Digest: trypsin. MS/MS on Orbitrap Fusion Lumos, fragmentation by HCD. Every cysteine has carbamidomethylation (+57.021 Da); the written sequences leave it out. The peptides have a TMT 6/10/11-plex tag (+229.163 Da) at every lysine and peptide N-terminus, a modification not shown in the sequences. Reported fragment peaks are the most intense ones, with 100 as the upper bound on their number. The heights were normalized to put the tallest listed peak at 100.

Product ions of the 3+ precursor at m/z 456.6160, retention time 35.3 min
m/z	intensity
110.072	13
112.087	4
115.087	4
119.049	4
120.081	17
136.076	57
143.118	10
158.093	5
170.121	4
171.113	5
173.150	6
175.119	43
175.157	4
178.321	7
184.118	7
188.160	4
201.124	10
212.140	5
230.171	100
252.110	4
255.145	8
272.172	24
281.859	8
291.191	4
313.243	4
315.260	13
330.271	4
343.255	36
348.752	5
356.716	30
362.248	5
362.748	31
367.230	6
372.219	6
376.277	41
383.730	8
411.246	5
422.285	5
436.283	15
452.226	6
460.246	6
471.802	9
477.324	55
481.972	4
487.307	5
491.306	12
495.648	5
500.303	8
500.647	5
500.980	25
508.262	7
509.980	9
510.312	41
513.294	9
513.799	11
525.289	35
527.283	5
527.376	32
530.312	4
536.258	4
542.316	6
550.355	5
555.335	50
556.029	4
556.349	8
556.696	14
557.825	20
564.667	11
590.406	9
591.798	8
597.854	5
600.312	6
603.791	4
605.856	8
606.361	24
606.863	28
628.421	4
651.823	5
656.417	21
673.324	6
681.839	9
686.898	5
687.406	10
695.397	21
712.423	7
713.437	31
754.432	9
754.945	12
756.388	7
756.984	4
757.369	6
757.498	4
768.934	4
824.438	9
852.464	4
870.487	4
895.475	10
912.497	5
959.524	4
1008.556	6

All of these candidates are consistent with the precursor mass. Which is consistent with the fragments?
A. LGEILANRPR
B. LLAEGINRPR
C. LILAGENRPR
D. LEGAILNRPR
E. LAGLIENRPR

Candidate B: LLAEGINRPR.

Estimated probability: 99%
Matched peaks: imm. R-NH3 = 112.087 | y1-NH3 = 158.093 | y1 = 175.119 | tag ion = 230.171 | y2-NH3 = 255.145 | y2 = 272.172 | a1 = 315.260 | b1 = 343.255 | y6++ = 356.716 | y3-NH3 = 411.246 | y9++ = 513.294 | y9++ isotope = 513.799 | y4-NH3 = 525.289 | b3 = 527.376 | y4 = 542.316 | a4 = 628.421 | b4 = 656.417 | y6-NH3 = 695.397 | y6 = 712.423 | b5 = 713.437 | y7-NH3 = 824.438 | y8-NH3 = 895.475 | y8 = 912.497 | y9-NH3 = 1008.556